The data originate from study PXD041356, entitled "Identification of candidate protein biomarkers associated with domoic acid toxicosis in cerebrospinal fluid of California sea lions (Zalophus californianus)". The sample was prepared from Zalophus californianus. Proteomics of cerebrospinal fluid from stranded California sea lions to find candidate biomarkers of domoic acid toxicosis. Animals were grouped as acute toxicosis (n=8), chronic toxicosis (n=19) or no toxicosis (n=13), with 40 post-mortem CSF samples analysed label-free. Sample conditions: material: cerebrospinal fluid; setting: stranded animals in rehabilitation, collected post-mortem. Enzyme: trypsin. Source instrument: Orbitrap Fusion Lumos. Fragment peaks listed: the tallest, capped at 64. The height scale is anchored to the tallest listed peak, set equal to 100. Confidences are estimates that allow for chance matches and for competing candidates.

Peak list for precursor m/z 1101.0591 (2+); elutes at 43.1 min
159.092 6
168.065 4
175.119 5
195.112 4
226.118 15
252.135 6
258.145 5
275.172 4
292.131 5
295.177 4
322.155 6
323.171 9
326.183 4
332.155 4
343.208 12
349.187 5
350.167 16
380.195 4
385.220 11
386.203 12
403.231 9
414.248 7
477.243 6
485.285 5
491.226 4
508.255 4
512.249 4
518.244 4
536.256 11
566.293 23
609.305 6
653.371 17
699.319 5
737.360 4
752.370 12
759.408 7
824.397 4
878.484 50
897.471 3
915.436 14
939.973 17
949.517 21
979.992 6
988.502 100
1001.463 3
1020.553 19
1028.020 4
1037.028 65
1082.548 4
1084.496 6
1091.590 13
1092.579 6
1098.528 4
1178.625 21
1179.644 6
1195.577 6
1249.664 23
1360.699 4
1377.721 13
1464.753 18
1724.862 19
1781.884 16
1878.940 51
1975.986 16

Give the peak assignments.
175.119 is y1, 195.112 is PP internal, 226.118 is b3, 252.135 is GPP internal, 295.177 is a4, 323.171 is b4, 326.183 is y3-17, 343.208 is y3, 349.187 is GPPP internal, 414.248 is y4, 477.243 is b6, 485.285 is y5, 512.249 is PPGPY internal, 609.305 is PPPGPY internal, 653.371 is y7, 737.360 is b8, 824.397 is b9, 878.484 is y9, 939.973 is y20^2, 949.517 is y10, 979.992 is y21-17^2, 988.502 is y21^2, 1020.553 is y11, 1028.020 is y22-18^2, 1037.028 is y22^2, 1091.590 is y12, 1178.625 is y13, 1249.664 is y14, 1360.699 is y15-17, 1377.721 is y15, 1464.753 is y16, 1724.862 is y18, 1781.884 is y19, 1878.940 is y20, 1975.986 is y21

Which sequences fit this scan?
{"AGPPPGPYSQASAAAPQPAAAPAR": "99%"}